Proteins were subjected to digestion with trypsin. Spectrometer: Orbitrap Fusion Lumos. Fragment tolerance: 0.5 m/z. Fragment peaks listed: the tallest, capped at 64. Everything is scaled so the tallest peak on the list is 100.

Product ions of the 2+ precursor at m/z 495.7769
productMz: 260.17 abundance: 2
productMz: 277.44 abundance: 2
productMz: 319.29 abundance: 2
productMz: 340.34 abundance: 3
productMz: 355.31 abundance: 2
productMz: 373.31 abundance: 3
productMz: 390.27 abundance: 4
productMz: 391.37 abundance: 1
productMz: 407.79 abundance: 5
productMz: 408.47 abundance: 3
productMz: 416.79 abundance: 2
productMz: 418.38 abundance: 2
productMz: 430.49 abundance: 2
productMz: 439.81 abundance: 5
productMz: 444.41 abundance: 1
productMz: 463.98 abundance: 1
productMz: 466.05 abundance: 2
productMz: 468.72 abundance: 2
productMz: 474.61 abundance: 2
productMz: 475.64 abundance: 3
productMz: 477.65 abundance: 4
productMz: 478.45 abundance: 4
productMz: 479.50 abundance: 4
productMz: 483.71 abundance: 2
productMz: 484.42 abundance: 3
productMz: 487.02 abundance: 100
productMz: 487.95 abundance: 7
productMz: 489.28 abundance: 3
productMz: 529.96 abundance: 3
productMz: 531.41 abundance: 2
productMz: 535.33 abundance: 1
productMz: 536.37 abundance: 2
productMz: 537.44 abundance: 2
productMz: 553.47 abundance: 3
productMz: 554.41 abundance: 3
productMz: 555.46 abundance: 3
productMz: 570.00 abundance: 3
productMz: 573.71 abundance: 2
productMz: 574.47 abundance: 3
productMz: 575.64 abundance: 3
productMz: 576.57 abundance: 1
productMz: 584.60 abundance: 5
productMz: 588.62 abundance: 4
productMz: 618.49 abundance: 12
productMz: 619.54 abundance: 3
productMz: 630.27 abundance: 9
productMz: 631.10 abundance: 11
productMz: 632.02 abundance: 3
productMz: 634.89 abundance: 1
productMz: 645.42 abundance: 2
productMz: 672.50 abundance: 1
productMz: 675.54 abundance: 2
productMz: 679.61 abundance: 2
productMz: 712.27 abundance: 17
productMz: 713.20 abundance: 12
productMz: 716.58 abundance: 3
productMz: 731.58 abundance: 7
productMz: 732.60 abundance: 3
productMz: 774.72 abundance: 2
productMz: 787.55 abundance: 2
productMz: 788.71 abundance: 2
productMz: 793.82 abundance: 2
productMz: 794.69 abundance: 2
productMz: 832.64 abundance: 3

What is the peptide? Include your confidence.
1. TGTISLVDGK - very strong, 99%

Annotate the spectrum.
- b3, 260.17
- b4, 373.31
- y4, 418.38
- parent-H2O^2, 487.02
- b6-H2O, 555.46
- y6, 618.49
- y6 isotope, 619.54
- b8, 787.55

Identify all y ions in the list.
y4 and y6.

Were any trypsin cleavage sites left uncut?
Count: 0.

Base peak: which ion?
The peak at m/z 487.02 belongs to parent-H2O^2, i.e. the whole peptide after loss of water.